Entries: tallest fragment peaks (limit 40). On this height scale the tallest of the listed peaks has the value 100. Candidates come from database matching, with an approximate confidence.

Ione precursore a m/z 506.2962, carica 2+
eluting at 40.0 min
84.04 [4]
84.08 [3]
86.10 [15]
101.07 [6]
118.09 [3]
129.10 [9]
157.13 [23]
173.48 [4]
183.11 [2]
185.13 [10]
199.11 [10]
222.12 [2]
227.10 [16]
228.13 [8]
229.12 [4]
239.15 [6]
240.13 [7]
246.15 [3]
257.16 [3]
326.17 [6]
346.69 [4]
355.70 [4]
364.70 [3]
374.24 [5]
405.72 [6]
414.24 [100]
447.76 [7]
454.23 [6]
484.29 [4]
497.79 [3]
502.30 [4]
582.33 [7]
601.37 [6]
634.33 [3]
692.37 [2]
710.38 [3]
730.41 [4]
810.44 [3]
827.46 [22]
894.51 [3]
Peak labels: y1 (118.09), y4 (502.30), y5 (601.37), y6 (730.41), y7 (827.46), y7²⁺ (414.24), b2 (185.13), b8 (894.51), b8²⁺ (447.76), y2-NH3 (257.16), y4-H2O (484.29), y7-NH3 (810.44), y7-NH3²⁺ (405.72), a2 (157.13), p-NH3²⁺ (497.79), internal PE-CO (199.11), internal PE (227.10), internal EV (229.12), internal PEV (326.17), internal PEVEVR (710.38), imm(E-H2O) (84.04), imm(L/I) (86.10)
Top candidate: LAPEVEVRV
Match confidence: 99%
Not ruled out: none in contention
Mods: none | Formula: C45H78N12O14 | Calculated mass: 1010.5760 Da | Mass error: +1.8 ppm | Backbone bonds with an ion: 5 of 8 | Order not shown by the fragments: L1-A2, E6-R8

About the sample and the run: Derived from Homo sapiens. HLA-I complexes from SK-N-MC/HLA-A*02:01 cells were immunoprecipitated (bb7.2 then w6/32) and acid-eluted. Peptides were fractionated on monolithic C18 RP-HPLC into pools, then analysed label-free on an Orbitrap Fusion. Experimental condition: run type: fraction series; strain: SK-N-MC expressing HLA-A*02:01; material: cells; health: Ewing sarcoma; treatment: interferon gamma; dose: 100 IU/mL; time: 24 h; extract: HLA class I peptides (bb7.2 immunoprecipitation); fraction: 1. Proteolytic digestion was not part of the sample preparation. Mass spectrometer Orbitrap Fusion, fragmentation HCD.